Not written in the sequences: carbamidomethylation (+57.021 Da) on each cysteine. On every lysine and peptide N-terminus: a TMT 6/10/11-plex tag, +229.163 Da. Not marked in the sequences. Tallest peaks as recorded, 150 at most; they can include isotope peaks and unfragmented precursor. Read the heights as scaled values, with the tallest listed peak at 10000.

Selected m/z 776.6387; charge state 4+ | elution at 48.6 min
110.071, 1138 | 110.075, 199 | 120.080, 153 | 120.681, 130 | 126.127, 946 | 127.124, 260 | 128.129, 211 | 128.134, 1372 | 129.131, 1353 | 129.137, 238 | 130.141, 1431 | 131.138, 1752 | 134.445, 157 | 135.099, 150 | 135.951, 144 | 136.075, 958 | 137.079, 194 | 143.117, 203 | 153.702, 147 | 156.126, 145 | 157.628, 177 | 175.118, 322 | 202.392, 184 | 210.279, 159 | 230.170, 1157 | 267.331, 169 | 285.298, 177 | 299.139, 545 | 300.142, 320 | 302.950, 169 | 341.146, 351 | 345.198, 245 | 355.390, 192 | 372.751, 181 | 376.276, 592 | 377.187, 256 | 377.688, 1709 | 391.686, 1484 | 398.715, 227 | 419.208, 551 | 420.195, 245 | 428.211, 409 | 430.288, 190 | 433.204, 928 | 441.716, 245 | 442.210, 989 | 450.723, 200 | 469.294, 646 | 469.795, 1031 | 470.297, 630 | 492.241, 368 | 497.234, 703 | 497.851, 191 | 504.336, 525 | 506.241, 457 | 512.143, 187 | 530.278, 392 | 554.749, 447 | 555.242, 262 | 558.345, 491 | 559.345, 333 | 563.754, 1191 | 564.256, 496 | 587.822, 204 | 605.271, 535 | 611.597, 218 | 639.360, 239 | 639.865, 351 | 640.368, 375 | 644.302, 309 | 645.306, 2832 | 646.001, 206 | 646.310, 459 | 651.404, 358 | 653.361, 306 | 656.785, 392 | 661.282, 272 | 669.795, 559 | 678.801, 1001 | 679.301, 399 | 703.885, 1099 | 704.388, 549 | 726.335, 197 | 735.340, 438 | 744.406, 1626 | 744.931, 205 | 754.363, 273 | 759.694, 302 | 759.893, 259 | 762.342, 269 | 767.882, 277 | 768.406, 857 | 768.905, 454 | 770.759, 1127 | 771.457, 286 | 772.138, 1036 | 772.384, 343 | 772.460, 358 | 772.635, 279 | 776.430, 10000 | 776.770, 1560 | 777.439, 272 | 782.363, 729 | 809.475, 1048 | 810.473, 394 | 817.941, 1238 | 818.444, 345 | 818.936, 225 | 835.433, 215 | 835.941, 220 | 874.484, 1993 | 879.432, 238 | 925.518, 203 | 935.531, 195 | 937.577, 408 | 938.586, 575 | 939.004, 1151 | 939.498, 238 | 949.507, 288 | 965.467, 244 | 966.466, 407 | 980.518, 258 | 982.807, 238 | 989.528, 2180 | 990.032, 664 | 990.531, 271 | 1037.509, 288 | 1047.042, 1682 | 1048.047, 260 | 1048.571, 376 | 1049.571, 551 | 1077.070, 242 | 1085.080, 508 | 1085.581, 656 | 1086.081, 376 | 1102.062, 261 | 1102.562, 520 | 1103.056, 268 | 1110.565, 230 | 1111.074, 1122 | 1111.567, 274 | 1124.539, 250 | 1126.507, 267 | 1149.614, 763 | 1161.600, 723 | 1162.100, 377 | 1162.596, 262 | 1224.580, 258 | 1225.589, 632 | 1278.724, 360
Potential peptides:
* DGQDHTQDTELVETRPAGDGTFQK 0.99
Molecular formula: C125[13C]8H209N35[15N]2O48; Monoisotopic mass: 3102.5260 Da; Matched intensity: 54%; Backbone bonds with an ion: 18 of 23; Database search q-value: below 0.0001
Matched peaks: imm. H at 110.07, imm. F at 120.08, reporter at 126.13, reporter at 127.12, reporter at 128.13, reporter at 128.13, reporter at 129.13, reporter at 129.14, reporter at 130.14, reporter at 131.14, cleaved tag at 230.17, internal PAGD at 341.15, b1 at 345.20, y1 at 376.28, b5++ at 391.69, b6-H2O++ at 433.20, b6++ at 442.21, b7-H2O++ at 497.23, y2 at 504.34, b7++ at 506.24, b3 at 530.28, b8-H2O++ at 554.75, b8-NH3++ at 555.24, b8++ at 563.75, b8++ iso1 at 564.26, b9-H2O++ at 605.27, b4 at 645.31, b4 iso1 at 646.31, y3 at 651.40, y10++ at 653.36, b10-H2O++ at 669.80, b10++ at 678.80, b10++ iso1 at 679.30, y11++ at 703.89, y11++ iso1 at 704.39, b11-H2O++ at 726.34, b11++ at 735.34, y12-NH3++ at 759.89, y12++ at 768.41, y12++ iso1 at 768.91, precursor-H2O++++ at 772.14, precursor-NH3++++ at 772.38, precursor-NH3++++ iso1 at 772.64, b5 at 782.36, y5 at 809.48, y5 iso1 at 810.47, y13++ at 817.94, y13++ iso1 at 818.44, y14++ at 874.48, y15++ at 939.00, y15++ iso1 at 939.50, y16-H2O++ at 980.52, y16++ at 989.53, y16++ iso1 at 990.03, y16++ iso2 at 990.53, y17++ at 1047.04, y18-H2O++ at 1102.06, y18-NH3++ at 1102.56, y18-NH3++ iso1 at 1103.06, y18++ at 1111.07, y18++ iso1 at 1111.57, b8 at 1126.51, y9 at 1149.61, y19++ at 1161.60, y19++ iso1 at 1162.10, y19++ iso2 at 1162.60
Likely co-fragmented peptide: SIQVNYNPNEPPKPNR (3+, m/z 775.76): y1 at 175.12, b2 at 430.29, b3 at 558.35, b5 at 771.46, y6 at 937.58, b7 at 1048.57

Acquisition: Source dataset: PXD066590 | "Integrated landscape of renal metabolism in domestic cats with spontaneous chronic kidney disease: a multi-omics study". The sample derives from Felis catus. Recorded for this sample: material: kidney cortex. The proteins had been digested by trypsin. These spectra were measured on Orbitrap Fusion Lumos.